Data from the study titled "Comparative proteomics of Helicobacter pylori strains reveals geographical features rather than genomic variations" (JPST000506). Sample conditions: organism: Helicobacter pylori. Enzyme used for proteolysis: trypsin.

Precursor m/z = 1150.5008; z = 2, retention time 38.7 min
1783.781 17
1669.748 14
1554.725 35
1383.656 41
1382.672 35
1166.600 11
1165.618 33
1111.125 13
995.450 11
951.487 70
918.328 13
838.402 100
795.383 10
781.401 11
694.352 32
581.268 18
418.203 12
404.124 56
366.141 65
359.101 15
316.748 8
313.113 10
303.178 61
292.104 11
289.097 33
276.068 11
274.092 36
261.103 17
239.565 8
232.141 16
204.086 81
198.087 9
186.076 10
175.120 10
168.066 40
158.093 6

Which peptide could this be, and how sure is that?
  [Carbamidomethyl]-AC[Carbamidomethyl]DLNDGDGC[Carbamidomethyl]TILGSLYDAGR (85%)

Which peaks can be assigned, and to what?
mz,ion
158.09,y1-NH3
175.12,y1
232.14,y2
261.10,a2
289.10,b2
303.18,y3
404.12,b3
418.20,y4
581.27,y5
694.35,y6
838.40,y8
918.33,b8
951.49,y9
1165.62,y11
1382.67,y13
1554.73,y15
1669.75,y16
1783.78,y17

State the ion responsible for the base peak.
The peak at m/z 838.402 belongs to y8, i.e. the last 8 residues (GSLYDAGR), charge 1+.